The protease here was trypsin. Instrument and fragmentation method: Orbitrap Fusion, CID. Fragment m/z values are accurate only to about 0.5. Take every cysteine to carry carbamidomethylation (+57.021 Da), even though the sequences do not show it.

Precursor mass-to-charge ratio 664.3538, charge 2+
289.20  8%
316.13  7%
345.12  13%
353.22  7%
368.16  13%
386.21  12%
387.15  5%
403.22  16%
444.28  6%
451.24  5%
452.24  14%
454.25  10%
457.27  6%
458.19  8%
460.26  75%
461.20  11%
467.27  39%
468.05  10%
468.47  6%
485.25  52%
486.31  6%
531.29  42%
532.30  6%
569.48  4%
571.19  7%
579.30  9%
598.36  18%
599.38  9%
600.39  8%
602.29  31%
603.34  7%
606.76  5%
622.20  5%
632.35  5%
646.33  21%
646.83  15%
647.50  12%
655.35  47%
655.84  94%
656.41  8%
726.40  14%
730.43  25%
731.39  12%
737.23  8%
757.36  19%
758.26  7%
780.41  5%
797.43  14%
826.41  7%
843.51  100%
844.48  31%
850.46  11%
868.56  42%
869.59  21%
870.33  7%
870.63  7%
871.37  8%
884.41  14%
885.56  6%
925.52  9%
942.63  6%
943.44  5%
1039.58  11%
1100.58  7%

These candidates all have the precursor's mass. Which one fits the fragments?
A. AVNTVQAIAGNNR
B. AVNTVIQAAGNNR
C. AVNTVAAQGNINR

Answer: B, AVNTVIQAAGNNR. The b and y ion matches total 13 for A, 17 for B and 8 for C.

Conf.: 0.99
Peak labels:
843.51  y8
655.84  precursor-H2O^2
460.26  y4
485.25  b5
531.29  y5
868.56  b9
467.27  b5-H2O
844.48  y8 M+1
602.29  y6
730.43  y7
869.59  b9 M+1
598.36  b6
403.22  y3
726.40  b7
797.43  b8
368.16  b4-H2O
386.21  b4
731.39  y7 M+1
461.20  y4 M+1
850.46  b9-H2O
1039.58  b11
925.52  b10
579.30  y11^2
599.38  b6 M+1
289.20  y2
603.34  y6 M+1
826.41  y8-NH3
486.31  b5 M+1
457.27  a5
532.30  y5 M+1
942.63  y9
780.41  b8-NH3